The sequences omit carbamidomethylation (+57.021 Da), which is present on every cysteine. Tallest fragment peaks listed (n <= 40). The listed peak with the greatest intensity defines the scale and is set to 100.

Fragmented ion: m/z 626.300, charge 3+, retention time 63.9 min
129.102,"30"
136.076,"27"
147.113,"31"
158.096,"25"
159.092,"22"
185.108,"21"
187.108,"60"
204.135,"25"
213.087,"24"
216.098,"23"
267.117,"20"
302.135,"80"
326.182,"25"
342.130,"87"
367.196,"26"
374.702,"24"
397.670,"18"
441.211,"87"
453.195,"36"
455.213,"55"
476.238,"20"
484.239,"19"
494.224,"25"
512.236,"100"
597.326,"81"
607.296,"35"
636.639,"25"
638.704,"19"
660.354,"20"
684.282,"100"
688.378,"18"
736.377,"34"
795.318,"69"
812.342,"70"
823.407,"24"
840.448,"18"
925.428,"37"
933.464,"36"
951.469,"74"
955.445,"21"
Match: WLHGLESQIQSDDYGK at M+1
Estimated confidence: high
Modified residues: none
From protein: Spectrin beta chain, non-erythrocytic 1 (SPTBN1, Q01082)
Residues: 1395-1410
Taxon: Homo sapiens
Order taken from the database: W1-E6, S11-D13
Fragment matches: 684.282 -> y6 | 951.469 -> b8 | 812.342 -> y7 | 795.318 -> y7-NH3 | 187.108 -> y2-NH3 | 925.428 -> y8 | 933.464 -> b8-H2O | 736.377 -> b6 | 147.113 -> y1 | 129.102 -> y1-H2O | 136.076 -> imm. Y | 367.196 -> y3 | 204.135 -> y2 | 823.407 -> b7 | 216.098 -> int SQ | 159.092 -> imm. W | 476.238 -> b8^2+ | 397.670 -> y7-H2O^2+

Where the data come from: The biological material was derived from Homo sapiens. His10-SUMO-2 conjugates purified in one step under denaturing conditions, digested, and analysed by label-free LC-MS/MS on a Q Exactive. Recorded for this sample: strain: U2OS; treatment: hydroxyurea; time: 2 h; extract: His10-SUMO-2 conjugate purification (denaturing). Peptides were generated by digestion with trypsin. Dissociation method: HCD.